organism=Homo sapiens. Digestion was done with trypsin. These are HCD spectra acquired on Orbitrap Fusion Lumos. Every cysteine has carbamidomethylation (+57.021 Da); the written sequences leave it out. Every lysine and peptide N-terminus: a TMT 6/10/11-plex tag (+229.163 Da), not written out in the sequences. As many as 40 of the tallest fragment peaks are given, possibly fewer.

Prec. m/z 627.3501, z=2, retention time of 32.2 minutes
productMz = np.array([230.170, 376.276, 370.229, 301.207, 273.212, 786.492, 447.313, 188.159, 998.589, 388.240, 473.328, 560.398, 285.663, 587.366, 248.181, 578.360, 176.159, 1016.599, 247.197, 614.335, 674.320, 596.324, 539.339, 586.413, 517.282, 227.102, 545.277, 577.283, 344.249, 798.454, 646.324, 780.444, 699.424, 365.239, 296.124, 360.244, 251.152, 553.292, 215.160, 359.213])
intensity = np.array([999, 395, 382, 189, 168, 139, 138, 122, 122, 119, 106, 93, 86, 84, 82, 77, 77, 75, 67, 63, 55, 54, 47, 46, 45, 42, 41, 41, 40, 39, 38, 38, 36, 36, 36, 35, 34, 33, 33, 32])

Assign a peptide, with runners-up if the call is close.
- AS(+79.97)PELAK 0.99

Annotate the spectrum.
230.17 = cleaved tag, 273.21 = a1, 301.21 = b1, 370.23 = b2-H3PO4, 376.28 = y1, 447.31 = y2, 560.40 = y3, 578.36 = precursor-H3PO4++, 596.32 = b4-H3PO4, 780.44 = b6-H3PO4, 786.49 = y5

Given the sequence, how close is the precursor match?
The calculated m/z equals 627.3490; accordingly, the error equals +1.8 ppm.

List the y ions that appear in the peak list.
y1, y2, y3 and y5.

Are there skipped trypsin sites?
Missed cleavages: none.